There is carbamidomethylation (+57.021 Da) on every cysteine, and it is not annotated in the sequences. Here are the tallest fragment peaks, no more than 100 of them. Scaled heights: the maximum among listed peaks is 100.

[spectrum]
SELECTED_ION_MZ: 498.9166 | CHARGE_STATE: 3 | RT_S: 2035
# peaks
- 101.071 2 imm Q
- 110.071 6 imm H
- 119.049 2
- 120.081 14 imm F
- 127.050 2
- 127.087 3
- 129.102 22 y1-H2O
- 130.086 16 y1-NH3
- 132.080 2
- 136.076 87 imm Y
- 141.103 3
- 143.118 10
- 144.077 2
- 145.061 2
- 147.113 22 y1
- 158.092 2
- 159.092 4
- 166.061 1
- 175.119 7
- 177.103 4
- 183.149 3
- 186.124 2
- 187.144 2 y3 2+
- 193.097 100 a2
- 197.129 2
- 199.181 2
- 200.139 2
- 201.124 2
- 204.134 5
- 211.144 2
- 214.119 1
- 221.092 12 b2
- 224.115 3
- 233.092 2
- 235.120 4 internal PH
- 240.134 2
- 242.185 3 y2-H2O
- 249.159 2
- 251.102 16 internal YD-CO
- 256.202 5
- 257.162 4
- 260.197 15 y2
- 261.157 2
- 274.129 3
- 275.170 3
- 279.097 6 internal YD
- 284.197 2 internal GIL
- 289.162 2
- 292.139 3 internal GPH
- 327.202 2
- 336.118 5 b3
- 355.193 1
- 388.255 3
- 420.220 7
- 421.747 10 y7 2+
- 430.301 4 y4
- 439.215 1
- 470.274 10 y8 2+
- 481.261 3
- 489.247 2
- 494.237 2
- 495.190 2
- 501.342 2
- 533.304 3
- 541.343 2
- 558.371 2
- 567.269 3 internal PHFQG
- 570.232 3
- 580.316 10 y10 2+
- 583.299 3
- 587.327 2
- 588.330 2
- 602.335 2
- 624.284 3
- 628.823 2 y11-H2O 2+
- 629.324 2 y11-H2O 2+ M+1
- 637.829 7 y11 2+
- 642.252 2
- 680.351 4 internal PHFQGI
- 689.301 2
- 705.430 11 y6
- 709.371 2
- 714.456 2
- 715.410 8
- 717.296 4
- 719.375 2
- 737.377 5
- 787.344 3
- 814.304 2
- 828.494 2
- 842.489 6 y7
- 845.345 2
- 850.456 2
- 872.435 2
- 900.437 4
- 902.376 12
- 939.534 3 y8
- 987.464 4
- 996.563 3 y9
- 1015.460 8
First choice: GYDYGPHFQGILK, probability 0.99
PTMs: none
Theoretical neutral mass: 1493.7303 Da
Precursor mass error: -1.6 ppm
Matched intensity: 66%
Bond coverage: 10 of 12
Measured neutral mass: 1493.728 Da
Stretches of unproven order: G1-Y2, F8-Q9

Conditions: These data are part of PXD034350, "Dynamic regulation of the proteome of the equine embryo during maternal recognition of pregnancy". Sampled organism(s): Equus caballus. Sample conditions: material: embryo (conceptus). For digestion, trypsin was used. Setup: Q Exactive HF, HCD.